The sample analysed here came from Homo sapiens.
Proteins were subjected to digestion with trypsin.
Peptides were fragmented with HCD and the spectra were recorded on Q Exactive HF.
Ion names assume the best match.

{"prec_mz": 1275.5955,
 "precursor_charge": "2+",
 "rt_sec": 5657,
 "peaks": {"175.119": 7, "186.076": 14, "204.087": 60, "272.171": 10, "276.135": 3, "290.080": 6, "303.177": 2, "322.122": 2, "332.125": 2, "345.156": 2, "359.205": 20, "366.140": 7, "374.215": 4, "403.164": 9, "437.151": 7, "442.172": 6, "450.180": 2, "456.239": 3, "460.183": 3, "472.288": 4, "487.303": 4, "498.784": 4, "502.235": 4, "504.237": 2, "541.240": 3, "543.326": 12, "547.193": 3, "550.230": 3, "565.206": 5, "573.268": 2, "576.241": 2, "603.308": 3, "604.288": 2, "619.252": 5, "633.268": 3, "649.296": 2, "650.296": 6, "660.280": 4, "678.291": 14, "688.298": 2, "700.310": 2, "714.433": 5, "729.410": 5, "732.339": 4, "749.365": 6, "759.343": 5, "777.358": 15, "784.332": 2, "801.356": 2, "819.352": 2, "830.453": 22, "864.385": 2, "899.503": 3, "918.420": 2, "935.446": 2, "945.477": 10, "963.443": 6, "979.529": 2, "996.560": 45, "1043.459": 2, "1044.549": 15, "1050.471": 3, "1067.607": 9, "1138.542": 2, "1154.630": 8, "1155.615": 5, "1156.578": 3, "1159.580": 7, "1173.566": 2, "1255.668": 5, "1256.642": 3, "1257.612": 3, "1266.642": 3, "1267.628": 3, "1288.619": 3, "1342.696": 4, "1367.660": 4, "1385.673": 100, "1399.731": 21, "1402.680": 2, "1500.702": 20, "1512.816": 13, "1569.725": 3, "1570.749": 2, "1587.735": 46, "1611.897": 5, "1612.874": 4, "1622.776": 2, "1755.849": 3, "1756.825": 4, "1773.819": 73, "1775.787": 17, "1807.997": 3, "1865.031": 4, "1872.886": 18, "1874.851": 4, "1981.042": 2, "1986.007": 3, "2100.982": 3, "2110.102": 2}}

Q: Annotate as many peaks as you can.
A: 175.12: y1 | 272.17: y2 | 276.14: b3 | 290.08: int. C[+71.0371]D | 322.12: int. FC[+71.0371] | 359.21: y3 | 403.16: int. C[+71.0371]DL | 437.15: int. FC[+71.0371]D | 450.18: b4 | 472.29: y4 | 502.24: int. C[+71.0371]DLV | 543.33: y5 | 547.19: b5-H2O | 550.23: int. FC[+71.0371]DL | 565.21: b5 | 650.30: a6 | 660.28: b6-H2O | 678.29: b6 | 729.41: y6 | 749.37: a7 | 759.34: b7-H2O | 777.36: b7 | 830.45: y7 | 935.45: a8 | 945.48: y8 | 963.44: b8 | 1044.55: y9 | 1050.47: b9 | 1159.58: y10 | 1288.62: y11 | 1367.66: y12-H2O | 1385.67: y12 | 1500.70: y13 | 1569.73: y14-H2O | 1587.74: y14 | 1773.82: y15 | 1872.89: y16 | 2100.98: y18

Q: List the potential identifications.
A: GAFC[+71.0371]DLVWSDPEDVDTWAISPR
Conf.: 90%
Other contenders: n/a

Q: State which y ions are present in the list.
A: y1, y2, y3, y4, y5, y6, y7, y8, y9, y10, y11, y12, y13, y14, y15, y16 and y18.

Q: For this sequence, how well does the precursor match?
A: The calculated value is m/z 1275.5839, and the resulting error is +9.1 ppm.

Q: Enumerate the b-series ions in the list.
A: b3, b4, b5, b6, b7, b8 and b9.